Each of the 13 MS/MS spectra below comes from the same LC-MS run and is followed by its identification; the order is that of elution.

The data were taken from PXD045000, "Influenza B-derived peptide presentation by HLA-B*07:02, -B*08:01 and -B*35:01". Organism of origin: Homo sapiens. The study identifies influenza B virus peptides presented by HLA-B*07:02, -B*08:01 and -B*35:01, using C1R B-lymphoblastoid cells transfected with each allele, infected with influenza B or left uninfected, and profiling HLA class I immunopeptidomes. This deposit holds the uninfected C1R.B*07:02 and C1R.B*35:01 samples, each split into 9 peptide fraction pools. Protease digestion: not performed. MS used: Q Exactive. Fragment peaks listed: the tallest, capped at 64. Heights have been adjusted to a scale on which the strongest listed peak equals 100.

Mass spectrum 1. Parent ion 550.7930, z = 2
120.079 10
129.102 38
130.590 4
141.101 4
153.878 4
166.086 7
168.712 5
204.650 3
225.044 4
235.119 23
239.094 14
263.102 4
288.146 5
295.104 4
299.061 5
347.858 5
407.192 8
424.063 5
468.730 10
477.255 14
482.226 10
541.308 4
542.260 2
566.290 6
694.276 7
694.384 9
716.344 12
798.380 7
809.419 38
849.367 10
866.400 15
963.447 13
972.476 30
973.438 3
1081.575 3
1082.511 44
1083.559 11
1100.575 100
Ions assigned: 166.086 y1 +F, 566.290 y5, 694.384 y6 +K, 809.419 y7 +D, 972.476 y8 +Y, 407.192 b3 +KYD, 263.102 y2-NH3, 1100.575 p, 120.079 imm F
Proposed peptide: KYDKKTGNF
Reliability: 99%
Mods: none | Molecular formula: C50H77N13O15 | Error: +4.8 ppm | Intensity explained: 42% | Bond coverage: 5 of 8

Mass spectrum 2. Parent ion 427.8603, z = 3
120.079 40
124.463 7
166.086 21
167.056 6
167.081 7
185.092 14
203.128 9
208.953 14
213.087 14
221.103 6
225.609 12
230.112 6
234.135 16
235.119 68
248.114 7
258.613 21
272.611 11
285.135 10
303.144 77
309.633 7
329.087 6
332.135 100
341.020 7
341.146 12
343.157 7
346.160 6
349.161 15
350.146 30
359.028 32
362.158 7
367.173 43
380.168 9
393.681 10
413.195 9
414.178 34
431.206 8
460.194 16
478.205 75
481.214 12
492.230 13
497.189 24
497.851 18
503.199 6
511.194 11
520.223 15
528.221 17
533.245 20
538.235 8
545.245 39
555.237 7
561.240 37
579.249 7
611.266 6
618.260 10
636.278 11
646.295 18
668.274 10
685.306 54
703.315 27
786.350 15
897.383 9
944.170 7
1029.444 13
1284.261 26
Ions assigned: 166.086 y1 +F, 303.144 y2 +H, 431.206 y3 +Q, 545.245 y4 +N, 646.295 y5 +T, 703.315 y6 +G, 235.119 b2 +HP, 350.146 b3 +D, 478.205 b4 +Q, 579.249 b5 +T, 636.278 b6 +G, 285.135 y2-H2O, 413.195 y3-H2O, 414.178 y3-NH3, 528.221 y4-NH3, 685.306 y6-H2O, 343.157 y6-H2O²⁺, 786.350 y7-H2O, 393.681 y7-H2O²⁺, 1029.444 y9-H2O, 332.135 b3-H2O, 460.194 b4-H2O, 561.240 b5-H2O, 618.260 b6-H2O, 309.633 b6-H2O²⁺, 481.214 b9-H2O²⁺, 185.092 int PD-CO, 213.087 int PD, 230.112 int QT, 341.146 int PDQ, 380.168 int NQH, 120.079 imm F
Proposed peptide: HPDQTGTNQHF
Reliability: 99%
Mods: none | Molecular formula: C54H76N18O19 | Error: +4.4 ppm | Intensity explained: 67% | Bond coverage: 9 of 10

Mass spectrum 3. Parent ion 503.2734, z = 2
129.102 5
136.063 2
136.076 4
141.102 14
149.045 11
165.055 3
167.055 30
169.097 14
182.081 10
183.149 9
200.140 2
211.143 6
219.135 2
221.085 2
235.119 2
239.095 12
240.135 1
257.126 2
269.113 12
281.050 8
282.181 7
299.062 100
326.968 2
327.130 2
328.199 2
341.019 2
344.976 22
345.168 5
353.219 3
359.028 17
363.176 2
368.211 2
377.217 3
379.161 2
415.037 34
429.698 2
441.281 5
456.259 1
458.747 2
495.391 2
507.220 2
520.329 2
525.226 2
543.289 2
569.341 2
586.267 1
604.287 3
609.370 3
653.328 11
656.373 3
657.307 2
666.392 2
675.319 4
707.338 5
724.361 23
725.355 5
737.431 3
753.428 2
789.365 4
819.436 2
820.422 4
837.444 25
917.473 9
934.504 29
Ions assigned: 182.081 y1 +Y, 269.113 y2 +S, 525.226 y4 +QQ, 653.328 y5 +K, 724.361 y6 +A, 837.444 y7 +L, 934.504 y8 +P, 169.097 b2 +AP, 282.181 b3 +L, 353.219 b4 +A, 609.370 b6 +KQ, 737.431 b7 +Q, 379.161 y3-H2O, 507.220 y4-H2O, 707.338 y6-NH3, 819.436 y7-H2O, 820.422 y7-NH3, 917.473 y8-NH3, 458.747 y8-H2O²⁺, 141.102 a2, 328.199 int AKQ, 441.281 int LAKQ, 456.259 int AKQQ, 666.392 int PLAKQQ, 136.076 imm Y
Proposed peptide: APLAKQQSY
Reliability: 99%
Mods: none | Molecular formula: C45H72N12O14 | Error: +3.1 ppm | Intensity explained: 38% | Bond coverage: 8 of 8
Probable second peptide in the scan: HPQPGSANSL (2+, m/z 504.25): 219.135 y2, 235.119 b2, 363.176 b3, 604.287 b6, 675.319 b7, 789.365 b8

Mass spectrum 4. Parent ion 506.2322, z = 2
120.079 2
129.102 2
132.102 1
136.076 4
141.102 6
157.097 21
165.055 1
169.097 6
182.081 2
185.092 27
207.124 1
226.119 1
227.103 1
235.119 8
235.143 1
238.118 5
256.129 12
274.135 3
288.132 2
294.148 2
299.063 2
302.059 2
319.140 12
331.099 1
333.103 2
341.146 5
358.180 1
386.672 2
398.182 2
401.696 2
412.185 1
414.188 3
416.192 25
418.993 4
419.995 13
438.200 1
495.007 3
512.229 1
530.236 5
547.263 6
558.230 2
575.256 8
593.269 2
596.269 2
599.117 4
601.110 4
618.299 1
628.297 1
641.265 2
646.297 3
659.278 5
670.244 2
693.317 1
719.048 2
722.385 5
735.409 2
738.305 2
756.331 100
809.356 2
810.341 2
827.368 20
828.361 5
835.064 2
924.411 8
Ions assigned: 182.081 y1 +Y, 319.140 y2 +H, 416.192 y3 +P, 530.236 y4 +N, 659.278 y5 +E, 756.331 y6 +P, 827.368 y7 +A, 414.188 y7²⁺, 185.092 b2 +SP, 256.129 b3 +A, 596.269 b6 +PEN, 693.317 b7 +P, 398.182 y3-H2O, 512.229 y4-H2O, 641.265 y5-H2O, 809.356 y7-H2O, 810.341 y7-NH3, 238.118 b3-H2O, 157.097 a2, 141.102 int PA-CO, 169.097 int PA, 207.124 int PH-CO, 227.103 int PE, 235.119 int PH, 341.146 int PEN, 412.185 int APEN, 438.200 int PENP, 575.256 int PENPH, 136.076 imm Y
Proposed peptide: SPAPENPHY
Reliability: 99%
Mods: none | Molecular formula: C45H62N12O15 | Error: +4.0 ppm | Intensity explained: 75% | Bond coverage: 7 of 8

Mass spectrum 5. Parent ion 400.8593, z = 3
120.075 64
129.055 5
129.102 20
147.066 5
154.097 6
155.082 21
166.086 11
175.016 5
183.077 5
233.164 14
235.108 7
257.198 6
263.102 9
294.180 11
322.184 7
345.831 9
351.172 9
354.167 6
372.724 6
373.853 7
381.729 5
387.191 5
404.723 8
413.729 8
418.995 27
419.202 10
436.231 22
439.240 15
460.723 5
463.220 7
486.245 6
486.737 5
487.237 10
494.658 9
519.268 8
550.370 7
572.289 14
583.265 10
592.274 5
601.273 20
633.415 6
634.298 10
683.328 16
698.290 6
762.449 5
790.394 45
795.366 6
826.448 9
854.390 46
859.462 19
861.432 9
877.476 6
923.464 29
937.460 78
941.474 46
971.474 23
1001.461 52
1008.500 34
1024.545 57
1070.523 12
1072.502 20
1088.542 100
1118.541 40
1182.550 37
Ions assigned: 166.086 y1 +F, 322.184 y2 +R, 436.231 y3 +N, 583.265 y4 +M[+15.9949], 698.290 y5 +D, 854.390 y6 +R, 1001.461 y7 +F, 1072.502 y8 +A, 419.202 y3-NH3, 519.268 y4-CH4SO, 634.298 y5-CH4SO, 790.394 y6-CH4SO, 937.460 y7-CH4SO, 1008.500 y8-CH4SO, 183.077 b2-NH3, 486.245 b4-NH3, 601.273 b5-NH3, 971.474 b8-CH4SO
Proposed peptide: QAFRDM[+15.9949]NRF
Reliability: 99%
Mods: oxidation on M6 | Molecular formula: C51H77N17O15S | Error: +4.6 ppm | Intensity explained: 36% | Bond coverage: 8 of 8
Probable second peptide in the scan: IFDEM[+15.9949]KKKF (3+, m/z 401.22): 294.180 y2, 550.370 y4, 826.448 y6, 941.474 y7, 1088.542 y8

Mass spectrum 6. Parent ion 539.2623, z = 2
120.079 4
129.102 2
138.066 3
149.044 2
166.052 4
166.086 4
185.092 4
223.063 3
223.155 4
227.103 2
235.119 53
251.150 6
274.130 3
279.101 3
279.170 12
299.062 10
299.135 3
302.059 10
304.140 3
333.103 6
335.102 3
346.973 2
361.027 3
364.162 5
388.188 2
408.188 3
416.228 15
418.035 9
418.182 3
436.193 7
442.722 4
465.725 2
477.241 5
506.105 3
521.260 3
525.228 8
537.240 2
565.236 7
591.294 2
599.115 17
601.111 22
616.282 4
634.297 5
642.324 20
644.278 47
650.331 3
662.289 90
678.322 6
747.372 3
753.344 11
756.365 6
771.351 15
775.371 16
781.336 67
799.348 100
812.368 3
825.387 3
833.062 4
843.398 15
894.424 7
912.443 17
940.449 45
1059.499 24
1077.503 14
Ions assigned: 166.086 y1 +F, 279.170 y2 +L, 416.228 y3 +H, 642.324 y5 +PE, 756.365 y6 +N, 843.398 y7 +S, 940.449 y8 +P, 235.119 b2 +HP, 436.193 b4 +SN, 662.289 b6 +PE, 799.348 b7 +H, 825.387 y7-H2O, 304.140 b3-H2O, 418.182 b4-H2O, 644.278 b6-H2O, 781.336 b7-H2O, 894.424 b8-H2O, 634.297 a6, 771.351 a7, 1077.503 p, 185.092 int PS, 223.155 int HL-CO, 227.103 int PE, 251.150 int HL, 299.135 int PSN, 364.162 int PEH, 477.241 int PEHL, 525.228 int PSNPE, 120.079 imm F
Proposed peptide: HPSNPEHLF
Reliability: 99%
Mods: none | Molecular formula: C49H68N14O14 | Error: +5.7 ppm | Intensity explained: 72% | Bond coverage: 7 of 8

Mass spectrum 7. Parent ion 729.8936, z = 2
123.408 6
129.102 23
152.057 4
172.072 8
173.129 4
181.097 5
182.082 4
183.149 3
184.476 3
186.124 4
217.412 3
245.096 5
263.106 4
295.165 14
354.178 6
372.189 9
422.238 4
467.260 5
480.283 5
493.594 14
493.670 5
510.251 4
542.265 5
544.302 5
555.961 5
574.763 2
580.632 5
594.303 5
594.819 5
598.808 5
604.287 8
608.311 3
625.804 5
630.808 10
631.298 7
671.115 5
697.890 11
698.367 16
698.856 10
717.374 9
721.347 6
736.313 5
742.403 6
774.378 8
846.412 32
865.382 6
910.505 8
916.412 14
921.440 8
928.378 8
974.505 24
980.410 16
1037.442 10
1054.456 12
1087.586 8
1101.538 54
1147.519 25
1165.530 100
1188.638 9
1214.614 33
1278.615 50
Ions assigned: 263.106 y2 +PM[+15.9949], 604.287 y5 +NAR, 717.374 y6 +L, 846.412 y7 +E, 974.505 y8 +K, 1087.586 y9 +L, 544.302 y9²⁺, 1188.638 y10 +T, 594.819 y10²⁺, 172.072 b2 +GN, 372.189 b4 +VT, 742.403 b7 +LKE, 245.096 y2-H2O, 910.505 y8-CH4SO, 354.178 b4-H2O, 467.260 b5-H2O, 697.890 p-CH4SO²⁺
Proposed peptide: GNVTLKELNARPM[+15.9949]
Reliability: 99%
Mods: oxidation on M13 | Molecular formula: C61H107N19O20S | Error: +4.5 ppm | Intensity explained: 23% | Bond coverage: 8 of 12

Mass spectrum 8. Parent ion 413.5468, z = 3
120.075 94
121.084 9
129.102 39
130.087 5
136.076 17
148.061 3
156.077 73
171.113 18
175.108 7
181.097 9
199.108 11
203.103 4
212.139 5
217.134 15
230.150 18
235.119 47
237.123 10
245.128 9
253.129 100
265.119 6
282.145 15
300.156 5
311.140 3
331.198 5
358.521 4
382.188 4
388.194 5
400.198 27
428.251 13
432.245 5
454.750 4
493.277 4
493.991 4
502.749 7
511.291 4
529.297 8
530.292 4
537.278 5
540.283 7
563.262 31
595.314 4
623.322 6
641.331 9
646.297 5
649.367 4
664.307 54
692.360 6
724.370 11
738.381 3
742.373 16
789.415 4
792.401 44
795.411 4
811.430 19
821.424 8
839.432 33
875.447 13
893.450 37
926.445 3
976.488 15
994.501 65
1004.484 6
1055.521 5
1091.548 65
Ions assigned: 156.077 y1 +H, 253.129 y2 +P, 400.198 y3 +F, 563.262 y4 +Y, 664.307 y5 +T, 792.401 y6 +K, 893.450 y7 +T, 994.501 y8 +T, 1091.548 y9 +P, 245.128 b2 +FP, 839.432 b7, 235.119 y2-H2O, 382.188 y3-H2O, 646.297 y5-H2O, 388.194 y6-NH3²⁺, 875.447 y7-H2O, 976.488 y8-H2O, 537.278 y9-H2O²⁺, 821.424 b7-H2O, 217.134 a2, 811.430 a7, 171.113 int PT-CO, 175.108 int TT-CO, 181.097 int PT-H2O, 199.108 int PT, 203.103 int TT, 212.139 int TK-H2O, 230.150 int TK, 237.123 int TY-CO, 265.119 int TY, 282.145 int PTT-H2O, 300.156 int PTT, 311.140 int YF, 331.198 int TTK, 428.251 int PTTK, 432.245 int TTKT, 529.297 int PTTKT, 540.283 int KTYF, 692.360 int PTTKTY, 136.076 imm Y
Proposed peptide: FPTTKTYFPH
Reliability: 99%
Mods: none | Molecular formula: C61H83N13O15 | Error: +4.4 ppm | Intensity explained: 77% | Bond coverage: 9 of 9

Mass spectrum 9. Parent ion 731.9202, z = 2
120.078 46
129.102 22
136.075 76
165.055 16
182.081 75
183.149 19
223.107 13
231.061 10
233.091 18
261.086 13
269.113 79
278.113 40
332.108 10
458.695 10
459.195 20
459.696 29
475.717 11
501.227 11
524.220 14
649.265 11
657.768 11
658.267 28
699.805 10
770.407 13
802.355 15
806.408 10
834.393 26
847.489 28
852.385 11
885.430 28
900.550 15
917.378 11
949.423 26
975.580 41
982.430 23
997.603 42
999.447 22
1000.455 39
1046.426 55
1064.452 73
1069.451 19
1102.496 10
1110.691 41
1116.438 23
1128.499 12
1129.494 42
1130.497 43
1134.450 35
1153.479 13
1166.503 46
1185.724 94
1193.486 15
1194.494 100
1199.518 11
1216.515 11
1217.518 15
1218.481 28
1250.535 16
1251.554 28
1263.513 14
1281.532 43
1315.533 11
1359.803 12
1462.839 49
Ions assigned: 847.489 y8, 975.580 y9 +K, 1185.724 y11 +PI, 278.113 b2 +YN, 261.086 b2-NH3, 136.075 imm Y
Proposed peptide: YNPIKTLKTNTIG
Reliability: 90%
Mods: none | Molecular formula: C66H111N17O20 | Error: +4.6 ppm | Intensity explained: 16% | Bond coverage: 3 of 12

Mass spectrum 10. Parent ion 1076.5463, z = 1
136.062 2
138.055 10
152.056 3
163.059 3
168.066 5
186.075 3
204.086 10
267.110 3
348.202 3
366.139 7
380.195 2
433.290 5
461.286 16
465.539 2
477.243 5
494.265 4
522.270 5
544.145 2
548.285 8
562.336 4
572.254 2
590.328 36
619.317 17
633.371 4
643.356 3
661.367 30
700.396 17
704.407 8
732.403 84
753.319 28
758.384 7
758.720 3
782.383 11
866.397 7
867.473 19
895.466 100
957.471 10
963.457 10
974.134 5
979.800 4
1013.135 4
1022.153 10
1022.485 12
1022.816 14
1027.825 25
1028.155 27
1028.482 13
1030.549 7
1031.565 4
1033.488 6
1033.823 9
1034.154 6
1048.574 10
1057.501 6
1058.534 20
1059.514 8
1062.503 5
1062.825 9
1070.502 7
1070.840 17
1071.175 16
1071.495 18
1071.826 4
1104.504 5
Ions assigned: 753.319 y6, 866.397 y7 +L, 963.457 y8 +P, 461.286 b4, 590.328 b5 +E, 661.367 b6 +A, 732.403 b7 +A, 895.466 b8 +Y, 643.356 b6-H2O, 433.290 a4, 562.336 a5, 633.371 a6, 704.407 a7, 867.473 a8, 1058.534 p-H2O, 1059.514 p-NH3, 267.110 int HE, 348.202 int PLH, 380.195 int LHE, 477.243 int PLHE, 548.285 int PLHEA, 619.317 int PLHEAA
Proposed peptide: LPLHEAAYY
Reliability: 99%
Mods: none | Molecular formula: C52H73N11O14 | Error: +4.8 ppm | Intensity explained: 55% | Bond coverage: 8 of 8

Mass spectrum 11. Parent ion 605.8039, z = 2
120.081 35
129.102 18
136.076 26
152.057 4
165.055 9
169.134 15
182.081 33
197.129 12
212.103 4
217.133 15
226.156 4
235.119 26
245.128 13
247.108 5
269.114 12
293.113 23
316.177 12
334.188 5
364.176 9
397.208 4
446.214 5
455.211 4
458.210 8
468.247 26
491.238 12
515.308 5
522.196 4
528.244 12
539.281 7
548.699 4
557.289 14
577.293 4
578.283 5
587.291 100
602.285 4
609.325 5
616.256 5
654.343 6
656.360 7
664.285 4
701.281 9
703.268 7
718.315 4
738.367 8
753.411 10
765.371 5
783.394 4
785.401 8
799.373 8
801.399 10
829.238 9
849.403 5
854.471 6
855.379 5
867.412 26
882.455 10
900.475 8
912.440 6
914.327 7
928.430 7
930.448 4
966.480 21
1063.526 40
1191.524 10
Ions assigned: 182.081 y1 +Y, 609.325 y5, 738.367 y6 +E, 867.412 y7 +E, 966.480 y8 +V, 1063.526 y9 +P, 245.128 b2 +FP, 602.285 b5 +VEE, 900.475 b8 +KAV, 293.113 y2-H2O, 849.403 y7-H2O, 783.394 b7-H2O, 217.133 a2, 455.211 int PVEE, 654.343 int PVEEKA, 120.081 imm F, 136.076 imm Y
Proposed peptide: FPVEEKAVEY
Reliability: 99%
Mods: none | Molecular formula: C57H83N11O18 | Error: +1.2 ppm | Intensity explained: 36% | Bond coverage: 7 of 9

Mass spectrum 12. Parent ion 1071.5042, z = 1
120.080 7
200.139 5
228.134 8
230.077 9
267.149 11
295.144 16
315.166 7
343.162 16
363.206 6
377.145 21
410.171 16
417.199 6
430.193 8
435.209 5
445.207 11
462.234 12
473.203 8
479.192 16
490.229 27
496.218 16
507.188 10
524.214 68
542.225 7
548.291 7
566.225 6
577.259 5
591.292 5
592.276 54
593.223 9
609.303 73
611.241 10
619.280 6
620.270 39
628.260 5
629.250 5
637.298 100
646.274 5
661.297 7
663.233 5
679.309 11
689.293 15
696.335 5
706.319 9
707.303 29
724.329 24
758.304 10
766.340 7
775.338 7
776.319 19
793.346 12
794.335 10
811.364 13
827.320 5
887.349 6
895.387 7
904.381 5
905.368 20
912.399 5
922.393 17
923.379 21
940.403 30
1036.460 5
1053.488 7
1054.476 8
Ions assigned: 435.209 y4, 548.291 y5 +I, 295.144 b2 +FF, 410.171 b3 +D, 524.214 b4 +N, 637.298 b5 +I, 724.329 b6 +S, 811.364 b7 +S, 940.403 b8 +E, 417.199 y4-H2O, 507.188 b4-NH3, 620.270 b5-NH3, 706.319 b6-H2O, 707.303 b6-NH3, 793.346 b7-H2O, 794.335 b7-NH3, 922.393 b8-H2O, 923.379 b8-NH3, 267.149 a2, 496.218 a4, 609.303 a5, 696.335 a6, 1053.488 p-H2O, 1054.476 p-NH3, 200.139 int NI-CO, 228.134 int NI, 230.077 int DN, 315.166 int NIS, 343.162 int DNI, 377.145 int FDN, 430.193 int DNIS, 490.229 int FDNI, 120.080 imm F
Proposed peptide: FFDNISSEL
Reliability: 99%
Mods: none | Molecular formula: C49H70N10O17 | Error: +4.6 ppm | Intensity explained: 68% | Bond coverage: 7 of 8

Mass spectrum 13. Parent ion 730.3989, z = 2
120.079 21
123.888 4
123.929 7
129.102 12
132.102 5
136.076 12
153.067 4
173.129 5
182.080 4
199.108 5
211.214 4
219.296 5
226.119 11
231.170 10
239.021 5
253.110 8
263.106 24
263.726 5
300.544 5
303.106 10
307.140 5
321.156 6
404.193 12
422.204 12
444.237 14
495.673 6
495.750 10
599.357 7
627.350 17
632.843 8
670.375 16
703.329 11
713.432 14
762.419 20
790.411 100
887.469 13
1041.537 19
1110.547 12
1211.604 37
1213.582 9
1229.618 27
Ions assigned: 132.102 y1 +L, 231.170 y2 +V, 670.375 y7, 627.350 b6, 790.411 b7 +Y, 887.469 b8 +P, 1041.537 b10 +PG, 1229.618 b12 +ST, 1110.547 b11-H2O, 1211.604 b12-H2O, 599.357 a6, 762.419 a7, 136.076 imm Y
Proposed peptide: YPVGPIYPPGSTVL
Reliability: 90%
Mods: none | Molecular formula: C71H106N14O19 | Error: +5.1 ppm | Intensity explained: 54% | Bond coverage: 6 of 13